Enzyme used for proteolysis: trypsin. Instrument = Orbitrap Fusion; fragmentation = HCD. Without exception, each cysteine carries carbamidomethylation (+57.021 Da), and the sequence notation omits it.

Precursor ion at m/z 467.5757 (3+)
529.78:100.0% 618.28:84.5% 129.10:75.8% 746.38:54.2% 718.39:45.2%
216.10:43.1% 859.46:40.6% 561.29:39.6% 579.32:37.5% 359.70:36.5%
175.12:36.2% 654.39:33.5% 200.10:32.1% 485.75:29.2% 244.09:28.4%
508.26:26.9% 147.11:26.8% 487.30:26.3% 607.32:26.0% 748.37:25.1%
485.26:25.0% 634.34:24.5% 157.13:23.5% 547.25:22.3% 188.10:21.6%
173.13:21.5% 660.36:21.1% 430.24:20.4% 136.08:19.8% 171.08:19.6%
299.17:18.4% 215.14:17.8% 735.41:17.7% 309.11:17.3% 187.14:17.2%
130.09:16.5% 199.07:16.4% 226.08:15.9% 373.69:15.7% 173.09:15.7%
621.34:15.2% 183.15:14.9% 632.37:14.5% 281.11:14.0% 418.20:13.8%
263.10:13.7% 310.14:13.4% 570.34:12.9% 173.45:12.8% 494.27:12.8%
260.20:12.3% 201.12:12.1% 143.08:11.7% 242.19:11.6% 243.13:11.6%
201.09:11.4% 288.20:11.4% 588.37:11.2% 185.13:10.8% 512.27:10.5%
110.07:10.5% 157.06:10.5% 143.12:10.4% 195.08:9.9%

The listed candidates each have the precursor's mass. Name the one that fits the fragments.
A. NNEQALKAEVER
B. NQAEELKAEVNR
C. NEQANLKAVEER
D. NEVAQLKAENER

D, sequence NEVAQLKAENER. The counts of b and y ions that match are 1 for A, 1 for B, 3 for C and 12 for D.

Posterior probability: 99%
Assignments:
- y1, 175.12
- a2, 216.10
- b2-H2O, 226.08
- b2, 244.09
- internal-VAQ, 299.17
- y6 2+, 373.69
- y3, 418.20
- y7 2+, 430.24
- y8-H2O 2+, 485.26
- y8-NH3 2+, 485.75
- y8 2+, 494.27
- y9 2+, 529.78
- y4, 547.25
- y10 2+, 579.32
- y5, 618.28
- y6, 746.38
- y7, 859.46